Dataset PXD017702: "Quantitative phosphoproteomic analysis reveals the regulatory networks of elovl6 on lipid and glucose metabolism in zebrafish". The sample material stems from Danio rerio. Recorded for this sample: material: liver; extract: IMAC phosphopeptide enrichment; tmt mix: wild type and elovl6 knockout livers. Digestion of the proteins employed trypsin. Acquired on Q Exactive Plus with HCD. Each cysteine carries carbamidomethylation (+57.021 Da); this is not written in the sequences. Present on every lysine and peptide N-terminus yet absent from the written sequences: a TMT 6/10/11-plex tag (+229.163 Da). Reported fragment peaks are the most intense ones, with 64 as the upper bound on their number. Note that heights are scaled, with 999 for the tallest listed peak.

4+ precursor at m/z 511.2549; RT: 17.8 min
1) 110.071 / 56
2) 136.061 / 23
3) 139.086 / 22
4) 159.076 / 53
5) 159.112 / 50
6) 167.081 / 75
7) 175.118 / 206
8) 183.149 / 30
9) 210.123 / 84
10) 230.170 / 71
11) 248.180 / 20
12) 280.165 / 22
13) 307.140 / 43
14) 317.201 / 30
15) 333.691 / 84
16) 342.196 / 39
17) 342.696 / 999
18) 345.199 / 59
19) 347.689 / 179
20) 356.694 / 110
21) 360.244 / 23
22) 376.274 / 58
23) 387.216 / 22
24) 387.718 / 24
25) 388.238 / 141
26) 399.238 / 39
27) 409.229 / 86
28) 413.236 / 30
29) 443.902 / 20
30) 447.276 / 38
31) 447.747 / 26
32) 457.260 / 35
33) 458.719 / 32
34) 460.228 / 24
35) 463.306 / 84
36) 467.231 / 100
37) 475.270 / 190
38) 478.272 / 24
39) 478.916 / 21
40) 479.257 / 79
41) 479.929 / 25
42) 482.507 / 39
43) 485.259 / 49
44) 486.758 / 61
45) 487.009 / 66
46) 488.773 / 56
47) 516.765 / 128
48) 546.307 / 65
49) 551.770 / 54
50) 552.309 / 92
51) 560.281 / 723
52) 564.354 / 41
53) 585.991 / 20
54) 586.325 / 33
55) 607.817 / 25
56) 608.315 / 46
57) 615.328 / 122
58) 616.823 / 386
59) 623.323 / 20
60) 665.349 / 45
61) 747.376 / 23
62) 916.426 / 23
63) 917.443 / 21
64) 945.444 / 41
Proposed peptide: SASAS[Phospho]PLSVCAHRPHR - 0.99
Mods: phosphorylation on S5
Molecular formula: C79[13C]4H138N28[15N]O27PS
Calculated monoisotopic mass: 2040.9880 Da
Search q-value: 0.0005
Source protein: MAP7 domain-containing protein 1a isoform X1 (map7d1a, A0AB32T9H0)
Taxon: Danio rerio
Residues whose order the peaks leave open: A11-R13, P14-H15
Assignments: 175.118: y1 | 409.229: y3 | 387.216: y6 2+ | 467.231: y7 2+ | 516.765: y8 2+ | 560.281: y9 2+ | 616.823: y10 2+ | 665.349: y11 2+ | 443.902: y11 3+ | 317.201: b1 | 388.238: b2 | 475.270: b3 | 546.307: b4 | 916.426: y7-NH3 | 458.719: y7-NH3 2+ | 551.770: y9-NH3 2+ | 607.817: y10-H2O 2+ | 608.315: y10-NH3 2+ | 457.260: b3-H2O | 615.328: b5-H3PO4 | 360.244: a2 | 447.276: a3 | 486.758: precursor-H3PO4 4+ | 159.076: int AS | 110.071: H immonium | 230.170: intact tag | 487.009: precursor-H3PO4 4+ isotope